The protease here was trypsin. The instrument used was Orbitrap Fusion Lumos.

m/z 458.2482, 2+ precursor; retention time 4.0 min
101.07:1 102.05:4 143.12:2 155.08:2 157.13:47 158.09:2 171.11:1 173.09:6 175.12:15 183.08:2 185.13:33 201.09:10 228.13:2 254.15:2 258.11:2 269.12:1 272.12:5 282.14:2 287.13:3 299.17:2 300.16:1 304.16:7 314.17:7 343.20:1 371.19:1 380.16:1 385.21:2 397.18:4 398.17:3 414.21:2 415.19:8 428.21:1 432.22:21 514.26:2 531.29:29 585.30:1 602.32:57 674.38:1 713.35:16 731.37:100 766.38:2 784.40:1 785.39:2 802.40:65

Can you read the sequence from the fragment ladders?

Precursor neutral mass is 914.482 Da (m/z 458.2482, charge state 2+).

Reading the y ions from the C-terminus, with water plus a proton (19.018) as the start:
y1 175.12: +156.10 = R
y2 304.16: +129.04 = E
y3 432.22: +128.06 = Q
y4 531.29: +99.07 = V
y5 602.32: +71.03 = A
y6 731.37: +129.05 = E
y7 802.40: +71.03 = A
Difference between MH+ and the last y ion: 113.09 = L/I

The b series is read from the N-terminus and starts from a proton (1.007):
b2 185.13: +184.12 = maybe A + L/I; order not shown
b3 314.17: +129.04 = E
b4 385.21: +71.04 = A

LAEAVQER matches; calculated mass 914.482 Da. The mass differences alone cannot distinguish L from I.

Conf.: high
What each peak is: 731.37 [y6] | 802.40 [y7] | 602.32 [y5] | 157.13 [a2] | 185.13 [b2] | 531.29 [y4] | 432.22 [y3] | 713.35 [y6-H2O] | 175.12 [y1] | 201.09 [AE internal] | 415.19 [y3-NH3] | 304.16 [y2] | 314.17 [b3] | 173.09 [AE-CO internal] | 272.12 [AEA internal] | 102.05 [Imm-E] | 287.13 [y2-NH3] | 158.09 [y1-NH3] | 385.21 [b4] | 228.13 [VQ internal] | 514.26 [y4-NH3] | 282.14 [EAV-H2O internal] | 414.21 [y3-H2O] | 183.08 [AE-H2O internal] | 258.11 [QE internal] | 143.12 [AV-CO internal] | 299.17 [AVQ internal] | 585.30 [y5-NH3] | 101.07 [Imm-Q] | 784.40 [y7-H2O] | 300.16 [EAV internal] | 428.21 [EAVQ internal] | 171.11 [AV internal]